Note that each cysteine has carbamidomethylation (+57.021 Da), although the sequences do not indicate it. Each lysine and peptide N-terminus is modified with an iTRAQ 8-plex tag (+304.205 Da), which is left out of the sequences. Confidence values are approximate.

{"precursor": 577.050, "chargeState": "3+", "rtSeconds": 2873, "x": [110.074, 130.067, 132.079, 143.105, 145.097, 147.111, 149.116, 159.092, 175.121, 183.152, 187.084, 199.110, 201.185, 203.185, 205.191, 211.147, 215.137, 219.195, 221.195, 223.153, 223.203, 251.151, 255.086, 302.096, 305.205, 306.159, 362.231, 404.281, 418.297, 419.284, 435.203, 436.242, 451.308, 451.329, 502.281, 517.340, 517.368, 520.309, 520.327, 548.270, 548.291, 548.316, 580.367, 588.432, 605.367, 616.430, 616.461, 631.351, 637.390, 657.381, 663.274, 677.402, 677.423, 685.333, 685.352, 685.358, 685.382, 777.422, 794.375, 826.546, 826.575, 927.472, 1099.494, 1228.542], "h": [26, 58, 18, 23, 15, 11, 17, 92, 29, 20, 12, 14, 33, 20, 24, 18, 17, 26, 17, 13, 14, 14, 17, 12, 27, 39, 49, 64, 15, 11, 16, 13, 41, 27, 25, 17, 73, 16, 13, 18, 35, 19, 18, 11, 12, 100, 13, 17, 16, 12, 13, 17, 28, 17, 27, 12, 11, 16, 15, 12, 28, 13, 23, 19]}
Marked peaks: 404.281 is b1, 451.329 is y1, 517.368 is b2, 580.367 is y2, 588.432 is a3, 616.430 is b3, 677.423 is y3, 826.575 is b5
Possible peptides:
* VLVPLLLPEK: 0.98
Chemical formula: C69[13C]14H145N17[15N]2O19
Theoretical neutral mass: 1728.1375 Da
Cleavages seen: 7 of 9
Protein: Mannose-P-dolichol utilization defect 1 (MPDU1, A0ABI7YCC1)
Residues: 12-21
Organism: Felis catus
Observed mass: 1728.128 Da
Residues the ladder does not order: P4-L5

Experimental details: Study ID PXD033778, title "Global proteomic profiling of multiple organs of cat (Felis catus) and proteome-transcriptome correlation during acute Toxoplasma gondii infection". Sample from Felis catus. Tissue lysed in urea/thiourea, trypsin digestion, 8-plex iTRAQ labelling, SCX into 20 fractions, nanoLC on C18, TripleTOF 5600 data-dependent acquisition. Sample conditions: time: 7 days post-infection. Proteins were subjected to digestion with trypsin. Spectra were acquired on TripleTOF 5600.